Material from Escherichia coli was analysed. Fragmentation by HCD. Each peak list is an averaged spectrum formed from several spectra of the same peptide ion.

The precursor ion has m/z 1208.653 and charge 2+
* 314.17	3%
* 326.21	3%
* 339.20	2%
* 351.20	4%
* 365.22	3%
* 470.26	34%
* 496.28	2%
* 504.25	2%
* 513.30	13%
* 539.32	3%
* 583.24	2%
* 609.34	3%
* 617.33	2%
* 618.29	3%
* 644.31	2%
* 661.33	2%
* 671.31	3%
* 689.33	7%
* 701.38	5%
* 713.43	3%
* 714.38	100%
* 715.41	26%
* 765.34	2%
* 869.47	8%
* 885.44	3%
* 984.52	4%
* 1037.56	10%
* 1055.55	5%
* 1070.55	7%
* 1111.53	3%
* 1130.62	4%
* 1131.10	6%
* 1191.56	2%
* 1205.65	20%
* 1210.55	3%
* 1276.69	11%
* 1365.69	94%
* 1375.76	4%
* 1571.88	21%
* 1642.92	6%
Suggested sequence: RFGQGEVAPVVAPAPAPAPEVQTK
Confidence in the match: probable, 90%
Runners-up: none in contention
Mods: none
Elemental formula: C109H174N30O32
Monoisotopic mass: 2415.2910 Da
Bonds covered: 8 of 23
Residues the ladder does not order: R1-V7, P9-V10, P13-A14, P15-A16, P17-A18, P19-K24
Fragment ions:
- 1571.88: y16
- 1205.65: y12
- 1276.69: y13
- 1037.56: y10
- 869.47: y8
- 1642.92: y17
- 701.38: y6
- 1375.76: y14
- 339.20: internal VAPA